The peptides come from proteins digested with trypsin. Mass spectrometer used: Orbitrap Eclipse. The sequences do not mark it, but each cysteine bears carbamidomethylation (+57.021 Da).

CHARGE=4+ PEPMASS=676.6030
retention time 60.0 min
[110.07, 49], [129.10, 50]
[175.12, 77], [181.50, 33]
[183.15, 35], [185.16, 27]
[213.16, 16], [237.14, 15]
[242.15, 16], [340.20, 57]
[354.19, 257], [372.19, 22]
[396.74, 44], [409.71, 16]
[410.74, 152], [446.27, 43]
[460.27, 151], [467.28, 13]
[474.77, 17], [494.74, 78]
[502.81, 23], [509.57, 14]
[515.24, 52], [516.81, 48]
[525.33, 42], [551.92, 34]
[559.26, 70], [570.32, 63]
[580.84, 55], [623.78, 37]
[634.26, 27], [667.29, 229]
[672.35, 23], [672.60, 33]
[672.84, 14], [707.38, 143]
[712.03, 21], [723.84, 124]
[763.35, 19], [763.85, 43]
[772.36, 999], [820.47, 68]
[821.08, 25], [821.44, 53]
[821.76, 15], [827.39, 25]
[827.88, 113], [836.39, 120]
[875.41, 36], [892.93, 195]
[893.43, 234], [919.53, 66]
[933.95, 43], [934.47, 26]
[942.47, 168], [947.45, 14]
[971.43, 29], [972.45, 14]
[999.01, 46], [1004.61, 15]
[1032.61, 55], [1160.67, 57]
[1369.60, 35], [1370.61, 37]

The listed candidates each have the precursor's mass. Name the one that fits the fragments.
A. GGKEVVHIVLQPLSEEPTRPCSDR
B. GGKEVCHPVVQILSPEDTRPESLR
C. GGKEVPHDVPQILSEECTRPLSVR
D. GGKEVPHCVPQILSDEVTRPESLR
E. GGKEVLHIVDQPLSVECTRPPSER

Option A.

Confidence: 0.99
Fragment ions: 175.12 y1 | 634.26 y5 | 494.74 y8^2+ | 559.26 y9^2+ | 623.78 y10^2+ | 667.29 y11^2+ | 723.84 y12^2+ | 772.36 y13^2+ | 515.24 y13^3+ | 836.39 y14^2+ | 892.93 y15^2+ | 942.47 y16^2+ | 999.01 y17^2+ | 712.03 y18^3+ | 821.08 y21^3+ | 372.19 b4 | 570.32 b6 | 707.38 b7 | 354.19 b7^2+ | 820.47 b8 | 410.74 b8^2+ | 919.53 b9 | 460.27 b9^2+ | 1032.61 b10 | 516.81 b10^2+ | 1160.67 b11 | 580.84 b11^2+ | 971.43 y8-NH3 | 763.35 y13-H2O^2+ | 763.85 y13-NH3^2+ | 827.39 y14-H2O^2+ | 827.88 y14-NH3^2+ | 933.95 y16-NH3^2+ | 672.35 parent-NH3^4+ | 185.16 int. IV-CO | 213.16 int. IV | 237.14 int. VH | 242.15 int. LQ | 110.07 imm H | 672.60 parent-NH3^4+ M+1 | 672.84 parent-NH3^4+ M+2 | 893.43 y15^2+ M+1